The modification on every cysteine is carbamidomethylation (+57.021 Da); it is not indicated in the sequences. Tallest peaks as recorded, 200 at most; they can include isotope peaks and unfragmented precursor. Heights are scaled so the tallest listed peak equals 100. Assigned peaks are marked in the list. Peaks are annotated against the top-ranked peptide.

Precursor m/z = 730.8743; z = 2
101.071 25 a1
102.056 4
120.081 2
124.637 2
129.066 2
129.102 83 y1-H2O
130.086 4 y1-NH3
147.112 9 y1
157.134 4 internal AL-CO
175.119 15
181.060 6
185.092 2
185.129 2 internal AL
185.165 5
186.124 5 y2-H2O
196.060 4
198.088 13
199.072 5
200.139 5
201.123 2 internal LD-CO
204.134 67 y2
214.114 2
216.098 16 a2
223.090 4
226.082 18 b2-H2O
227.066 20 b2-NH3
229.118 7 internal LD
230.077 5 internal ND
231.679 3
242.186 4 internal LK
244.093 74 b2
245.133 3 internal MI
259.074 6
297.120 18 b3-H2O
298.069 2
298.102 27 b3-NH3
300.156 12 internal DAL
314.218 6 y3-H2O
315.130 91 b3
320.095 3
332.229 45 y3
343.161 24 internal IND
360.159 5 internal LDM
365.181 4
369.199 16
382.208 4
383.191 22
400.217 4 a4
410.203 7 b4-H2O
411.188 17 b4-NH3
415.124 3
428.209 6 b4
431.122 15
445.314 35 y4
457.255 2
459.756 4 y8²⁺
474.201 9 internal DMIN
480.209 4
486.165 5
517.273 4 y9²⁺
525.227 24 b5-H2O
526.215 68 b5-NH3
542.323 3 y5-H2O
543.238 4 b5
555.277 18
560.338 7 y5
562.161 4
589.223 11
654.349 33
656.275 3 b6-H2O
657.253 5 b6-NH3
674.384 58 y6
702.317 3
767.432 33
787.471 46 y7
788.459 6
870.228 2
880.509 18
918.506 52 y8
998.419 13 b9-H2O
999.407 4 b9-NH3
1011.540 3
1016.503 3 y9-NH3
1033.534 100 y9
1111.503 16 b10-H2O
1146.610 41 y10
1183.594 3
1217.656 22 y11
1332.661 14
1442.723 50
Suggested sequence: QDALDMINDLKGK
Probability: 0.99
Modified residues: none
Share of listed intensity explained: 76%
Bonds covered: 11 of 12
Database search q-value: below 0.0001
Protein's organism: Nitrososphaera viennensis
Stretches of unproven order: Q1-D2

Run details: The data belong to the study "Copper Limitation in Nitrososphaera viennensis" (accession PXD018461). The sample originates from Nitrososphaera viennensis EN76. Sample details: strain: EN76; material: cells; treatment: copper limitation (TETA chelator); time: 13 days; extract: TRIzol protein extract. The proteins had been digested by trypsin. Source instrument: Q Exactive Plus. Fragment m/z values are singly charged equivalents where a charge could be assigned, and as recorded otherwise.